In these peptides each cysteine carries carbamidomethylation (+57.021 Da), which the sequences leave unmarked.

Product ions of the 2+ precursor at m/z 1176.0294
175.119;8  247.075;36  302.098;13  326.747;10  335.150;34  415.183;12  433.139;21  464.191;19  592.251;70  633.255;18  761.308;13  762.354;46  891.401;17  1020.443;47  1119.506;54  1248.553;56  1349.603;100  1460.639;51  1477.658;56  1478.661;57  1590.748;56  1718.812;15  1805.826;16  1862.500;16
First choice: MDADLSQLQTEVEEAVQECR
Confidence: very strong
Chemical formula: C94H155N27O39S2
Calculated mass: 2350.0417 Da
Precursor error: +1.1 ppm
Organism: Mus musculus
Order not shown by the fragments: M1-D2, A3-D4, A15-V16
Peak assignments: 175.119 = y1 | 247.075 = b2 | 302.098 = int(DAD) | 335.150 = y2 | 415.183 = int(DADL) | 433.139 = b4 | 464.191 = y3 | 592.251 = y4 | 633.255 = b6 | 761.308 = b7 | 762.354 = y6 | 891.401 = y7 | 1020.443 = y8 | 1119.506 = y9 | 1248.553 = y10 | 1349.603 = y11 | 1477.658 = y12 | 1478.661 = y12 iso1 | 1590.748 = y13 | 1718.812 = y14 | 1805.826 = y15

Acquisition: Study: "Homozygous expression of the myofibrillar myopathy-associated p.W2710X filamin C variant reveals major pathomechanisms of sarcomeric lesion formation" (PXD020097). The sample derives from Mus musculus. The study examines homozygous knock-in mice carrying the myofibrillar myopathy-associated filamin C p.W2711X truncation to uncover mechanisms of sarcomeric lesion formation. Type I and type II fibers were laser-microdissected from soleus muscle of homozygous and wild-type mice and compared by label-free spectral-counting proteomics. Sample conditions: material: soleus muscle fiber sarcoplasm, laser-microdissected; extract: tryptic digest. Digest: trypsin. Acquisition was done on Q Exactive.